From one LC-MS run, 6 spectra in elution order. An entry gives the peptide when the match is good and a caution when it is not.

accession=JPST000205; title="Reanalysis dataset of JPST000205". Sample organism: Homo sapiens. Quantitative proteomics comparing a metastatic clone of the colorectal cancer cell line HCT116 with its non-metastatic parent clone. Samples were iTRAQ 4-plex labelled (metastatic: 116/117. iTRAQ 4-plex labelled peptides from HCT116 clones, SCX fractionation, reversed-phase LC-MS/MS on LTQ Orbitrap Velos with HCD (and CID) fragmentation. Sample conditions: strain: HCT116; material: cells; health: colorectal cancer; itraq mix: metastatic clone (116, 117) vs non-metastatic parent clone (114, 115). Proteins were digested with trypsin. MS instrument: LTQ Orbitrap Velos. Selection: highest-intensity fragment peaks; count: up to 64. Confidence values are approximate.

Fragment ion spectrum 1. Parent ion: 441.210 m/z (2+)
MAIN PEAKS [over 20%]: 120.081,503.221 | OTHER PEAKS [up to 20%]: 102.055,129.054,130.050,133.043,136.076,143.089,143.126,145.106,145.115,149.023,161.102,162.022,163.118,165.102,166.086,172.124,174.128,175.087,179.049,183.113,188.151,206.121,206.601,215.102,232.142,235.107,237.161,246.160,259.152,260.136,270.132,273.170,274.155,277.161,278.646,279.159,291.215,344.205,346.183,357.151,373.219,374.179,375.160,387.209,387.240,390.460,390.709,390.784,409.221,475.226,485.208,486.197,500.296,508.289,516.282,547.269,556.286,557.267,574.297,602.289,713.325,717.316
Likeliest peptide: unassigned
Observed mass: 880.405 Da

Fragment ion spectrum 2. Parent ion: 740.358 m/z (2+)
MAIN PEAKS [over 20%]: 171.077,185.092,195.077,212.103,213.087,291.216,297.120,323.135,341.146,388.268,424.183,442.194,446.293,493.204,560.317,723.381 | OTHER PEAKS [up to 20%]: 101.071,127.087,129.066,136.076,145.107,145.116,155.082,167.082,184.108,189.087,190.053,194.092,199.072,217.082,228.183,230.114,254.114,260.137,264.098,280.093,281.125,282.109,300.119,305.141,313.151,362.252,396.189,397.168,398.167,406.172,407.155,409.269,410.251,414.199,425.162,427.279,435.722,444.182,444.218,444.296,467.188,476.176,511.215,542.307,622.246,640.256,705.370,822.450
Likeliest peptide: none found
Observed mass: 1478.701 Da

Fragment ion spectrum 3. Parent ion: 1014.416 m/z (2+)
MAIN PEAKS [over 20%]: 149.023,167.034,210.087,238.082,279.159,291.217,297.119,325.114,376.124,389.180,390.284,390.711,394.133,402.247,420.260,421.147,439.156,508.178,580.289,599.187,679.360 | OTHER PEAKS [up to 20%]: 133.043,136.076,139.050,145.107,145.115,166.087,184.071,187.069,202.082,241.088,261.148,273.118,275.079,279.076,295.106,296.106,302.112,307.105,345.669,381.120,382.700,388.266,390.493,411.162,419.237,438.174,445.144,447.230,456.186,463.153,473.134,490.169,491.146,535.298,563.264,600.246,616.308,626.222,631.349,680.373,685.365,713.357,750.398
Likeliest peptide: unassigned
Observed mass: 2026.817 Da

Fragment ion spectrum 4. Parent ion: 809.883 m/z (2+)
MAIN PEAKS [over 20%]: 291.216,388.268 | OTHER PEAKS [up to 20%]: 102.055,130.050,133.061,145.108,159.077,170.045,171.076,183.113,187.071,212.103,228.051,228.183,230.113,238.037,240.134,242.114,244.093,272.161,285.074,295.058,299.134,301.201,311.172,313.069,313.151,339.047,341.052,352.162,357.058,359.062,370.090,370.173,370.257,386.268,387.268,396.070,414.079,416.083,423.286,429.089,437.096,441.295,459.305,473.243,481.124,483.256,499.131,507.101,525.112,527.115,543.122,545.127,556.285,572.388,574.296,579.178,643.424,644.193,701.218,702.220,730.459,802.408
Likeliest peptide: none found
Observed mass: 1617.751 Da

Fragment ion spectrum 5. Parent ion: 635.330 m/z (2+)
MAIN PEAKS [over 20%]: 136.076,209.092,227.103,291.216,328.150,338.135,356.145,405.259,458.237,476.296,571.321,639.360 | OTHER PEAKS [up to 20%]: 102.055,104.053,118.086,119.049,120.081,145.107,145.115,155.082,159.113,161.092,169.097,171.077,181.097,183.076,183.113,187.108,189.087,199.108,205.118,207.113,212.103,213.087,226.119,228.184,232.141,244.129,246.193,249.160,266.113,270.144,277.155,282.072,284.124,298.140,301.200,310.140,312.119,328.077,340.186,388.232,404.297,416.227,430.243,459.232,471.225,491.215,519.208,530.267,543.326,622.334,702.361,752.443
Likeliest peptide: [iTRAQ4plex]-SPEIMYVTSV
Probability correct: 75%
Observed mass: 1268.645 Da
Assignments:
102.055: imm(E)
104.053: imm(M)
118.086: y1
136.076: imm(Y)
187.108: y2-H2O
205.118: y2
232.141: b1
301.200: a2
340.186: PEI internal
430.243: a3
458.237: b3
471.225: PEIM internal
543.326: a4
571.321: b4
702.361: b5

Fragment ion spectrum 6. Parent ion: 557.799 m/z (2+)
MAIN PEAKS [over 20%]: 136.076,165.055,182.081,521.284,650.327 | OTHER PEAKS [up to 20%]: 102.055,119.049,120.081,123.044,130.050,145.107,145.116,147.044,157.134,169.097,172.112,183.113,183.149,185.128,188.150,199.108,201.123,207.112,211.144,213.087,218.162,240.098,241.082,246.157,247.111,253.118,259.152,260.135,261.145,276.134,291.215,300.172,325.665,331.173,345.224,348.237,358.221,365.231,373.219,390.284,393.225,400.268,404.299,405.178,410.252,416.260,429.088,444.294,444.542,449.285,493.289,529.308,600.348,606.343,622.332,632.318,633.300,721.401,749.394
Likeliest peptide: unassigned
Observed mass: 1113.583 Da